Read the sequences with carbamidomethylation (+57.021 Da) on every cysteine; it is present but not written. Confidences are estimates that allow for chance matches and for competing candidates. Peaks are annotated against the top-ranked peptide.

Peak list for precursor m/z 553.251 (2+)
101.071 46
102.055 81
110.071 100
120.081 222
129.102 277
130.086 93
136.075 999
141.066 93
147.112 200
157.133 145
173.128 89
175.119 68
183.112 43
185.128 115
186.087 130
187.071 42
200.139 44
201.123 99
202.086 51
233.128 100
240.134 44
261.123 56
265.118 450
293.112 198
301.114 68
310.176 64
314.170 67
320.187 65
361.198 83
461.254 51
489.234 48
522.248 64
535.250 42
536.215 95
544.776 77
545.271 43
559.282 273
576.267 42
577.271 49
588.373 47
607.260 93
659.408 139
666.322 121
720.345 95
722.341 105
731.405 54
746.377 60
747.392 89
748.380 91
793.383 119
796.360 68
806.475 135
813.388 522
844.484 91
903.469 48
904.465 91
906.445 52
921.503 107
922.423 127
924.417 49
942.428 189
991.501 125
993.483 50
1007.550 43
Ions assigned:
147.11 y_1
310.18 y_2
666.32 y_5
813.39 y_6
942.43 y_7
293.11 b_2
129.10 y_1-18
130.09 y_1-17
535.25 y_4-17
796.36 y_6-17
924.42 y_7-18
536.22 b_4-18
265.12 a_2
101.07 Imm-Q
102.06 Imm-E
120.08 Imm-F
136.08 Imm-Y
Proposed sequence: YEFNNQYK
Confidence: 99%
Chemical formula: C51H68N12O16; Share of listed intensity explained: 49%; Cleavages seen: 5 of 7; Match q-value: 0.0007; Protein: CTP synthase (pyrG, A0A6N2SFB1); Species: Bacteroides intestinalis; Observed mass: 1104.487 Da; Order taken from the database: N4-Q6
Looks chimeric with: GGADFAEIAKK (2+, m/z 553.79): b_3 186.09, b_4 301.11, y_5 588.37, y_6 659.41, y_7 806.48, y_8 921.50

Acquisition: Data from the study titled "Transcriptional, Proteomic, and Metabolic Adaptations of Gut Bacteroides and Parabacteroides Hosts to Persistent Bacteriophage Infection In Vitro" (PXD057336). Digest: trypsin. Data were collected with HCD fragmentation on Orbitrap Exploris 480.